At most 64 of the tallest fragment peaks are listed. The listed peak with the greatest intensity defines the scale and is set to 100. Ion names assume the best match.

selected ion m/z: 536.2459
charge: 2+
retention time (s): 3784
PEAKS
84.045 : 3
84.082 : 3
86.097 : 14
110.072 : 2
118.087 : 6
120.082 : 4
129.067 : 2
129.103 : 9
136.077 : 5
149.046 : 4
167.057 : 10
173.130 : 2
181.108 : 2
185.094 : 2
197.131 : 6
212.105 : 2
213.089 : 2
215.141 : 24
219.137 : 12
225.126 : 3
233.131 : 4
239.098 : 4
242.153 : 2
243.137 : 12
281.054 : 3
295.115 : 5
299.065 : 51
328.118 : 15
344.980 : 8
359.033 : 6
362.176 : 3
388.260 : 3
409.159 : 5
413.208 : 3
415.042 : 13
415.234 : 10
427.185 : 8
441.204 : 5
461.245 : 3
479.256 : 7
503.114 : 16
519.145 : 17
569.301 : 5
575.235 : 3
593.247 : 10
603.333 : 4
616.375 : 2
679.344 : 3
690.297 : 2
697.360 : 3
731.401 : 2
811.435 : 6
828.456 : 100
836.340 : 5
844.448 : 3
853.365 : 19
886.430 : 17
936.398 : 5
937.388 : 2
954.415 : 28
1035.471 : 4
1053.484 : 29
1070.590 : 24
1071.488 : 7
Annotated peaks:
- 118.087: y1 +V
- 219.137: y2 +T
- 479.256: y4 +PY
- 295.115: b2 +FM[+15.9949]
- 409.159: b3 +N
- 593.247: b5 +PS
- 690.297: b6 +P
- 853.365: b7 +Y
- 954.415: b8 +T
- 461.245: y4-H2O
- 575.235: b5-H2O
- 836.340: b7-NH3
- 936.398: b8-H2O
- 937.388: b8-NH3
- 1071.488: precursor
- 362.176: int(PYT)
- 120.082: imm. F
- 136.077: imm. Y
Rank 1: FM[+15.9949]NPSPYTV
Probability correct: 0.99
Mods: oxidation on M2; Calculated mass: 1070.4743 Da; Precursor mass error: +2.8 ppm; Matched intensity: 22%; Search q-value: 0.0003; Source protein: H(+)/Cl(-) exchange transporter 7 (CLCN7, P51798); Protein positions: 740-748; Stretches of unproven order: F1-M2, P4-S5

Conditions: Organism(s): Homo sapiens. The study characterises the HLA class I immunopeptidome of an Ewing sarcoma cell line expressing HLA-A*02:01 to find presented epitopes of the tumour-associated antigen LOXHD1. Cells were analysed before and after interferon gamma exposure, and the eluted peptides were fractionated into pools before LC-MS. Sample conditions: run type: fraction series; strain: SK-N-MC expressing HLA-A*02:01; material: cells; health: Ewing sarcoma; treatment: untreated; extract: HLA class I peptides (bb7.2 immunoprecipitation); fraction: 10. Enzyme: none (no digestion step). Which instrument? Orbitrap Fusion.